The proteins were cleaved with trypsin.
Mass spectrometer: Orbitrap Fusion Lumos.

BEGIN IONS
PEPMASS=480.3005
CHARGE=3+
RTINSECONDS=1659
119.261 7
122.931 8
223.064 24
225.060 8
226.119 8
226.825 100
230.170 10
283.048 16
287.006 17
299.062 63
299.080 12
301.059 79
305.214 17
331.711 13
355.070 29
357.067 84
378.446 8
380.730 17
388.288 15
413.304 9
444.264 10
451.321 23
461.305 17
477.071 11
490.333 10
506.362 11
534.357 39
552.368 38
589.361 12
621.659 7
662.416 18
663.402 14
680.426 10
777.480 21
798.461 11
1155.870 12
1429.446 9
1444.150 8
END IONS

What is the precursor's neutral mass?
First m/z − 1.00728, then × 3: 1437.880 Da.

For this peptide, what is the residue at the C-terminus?
Residue: lysine (K).

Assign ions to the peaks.
534.357: b_2
552.368: y_2
451.321: y_1
777.480: y_4
662.416: b_3
380.730: y_4-NH3++
305.214: tag ion
663.402: y_3-NH3
331.711: b_3++
506.362: a_2
444.264: b_5++
680.426: y_3

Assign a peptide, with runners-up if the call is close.
TK(tmtpro)QPQTK(tmtpro)
Confidence: 99%
Lower-ranked matches: none in contention

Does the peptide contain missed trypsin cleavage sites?
1, namely after K2.

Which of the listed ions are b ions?
b2, b3 and b5.